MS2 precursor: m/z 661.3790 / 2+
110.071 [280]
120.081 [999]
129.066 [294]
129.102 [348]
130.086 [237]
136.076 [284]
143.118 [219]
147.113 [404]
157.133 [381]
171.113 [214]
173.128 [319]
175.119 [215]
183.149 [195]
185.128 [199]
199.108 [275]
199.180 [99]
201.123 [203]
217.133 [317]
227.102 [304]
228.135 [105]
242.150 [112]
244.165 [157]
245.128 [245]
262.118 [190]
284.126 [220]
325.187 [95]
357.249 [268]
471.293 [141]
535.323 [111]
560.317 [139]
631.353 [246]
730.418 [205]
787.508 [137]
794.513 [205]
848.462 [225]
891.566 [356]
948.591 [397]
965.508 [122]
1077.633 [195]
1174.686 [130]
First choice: FPEGPPLLNPIK
Confidence: 99%
PTMs: none; Molecular formula: C64H100N14O16; Mass error: -0.5 ppm; Backbone bonds with an ion: 8 of 11; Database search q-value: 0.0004; Source protein: Exosome RNA helicase MTR4 (LOC126911517, A0A2H1V9T2); Protein positions: 758-769; Protein's organism: Spodoptera frugiperda; Neutral mass: 1320.743 Da; Residues whose order the peaks leave open: P6-L8, P10-I11
Matched peaks: 147.113 is y1, 357.249 is y3, 471.293 is y4, 794.513 is y7, 891.566 is y8, 948.591 is y9, 1077.633 is y10, 1174.686 is y11, 245.128 is b2, 965.508 is b9, 129.102 is y1-H2O, 130.086 is y1-NH3, 217.133 is a2, 199.108 is internal PE-CO, 227.102 is internal PE, 228.135 is internal LN, 284.126 is internal PEG, 325.187 is internal LNP, 535.323 is internal PPLLN, 120.081 is immonium F

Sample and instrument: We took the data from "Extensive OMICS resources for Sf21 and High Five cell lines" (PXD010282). The study's record names Spodoptera frugiperda and Trichoplusia ni. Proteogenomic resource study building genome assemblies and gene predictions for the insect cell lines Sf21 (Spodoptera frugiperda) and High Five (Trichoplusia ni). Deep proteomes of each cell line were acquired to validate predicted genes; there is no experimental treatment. Experimental condition: strain: Sf21; material: cells; extract: tryptic peptides, high pH reversed-phase prefractionated; method: MaxQuant Andromeda peak list, HCD FTMS. The peptides result from digestion with trypsin. These are deconvoluted peaks, so an ion of higher charge, the precursor included, can appear at its 1+ m/z.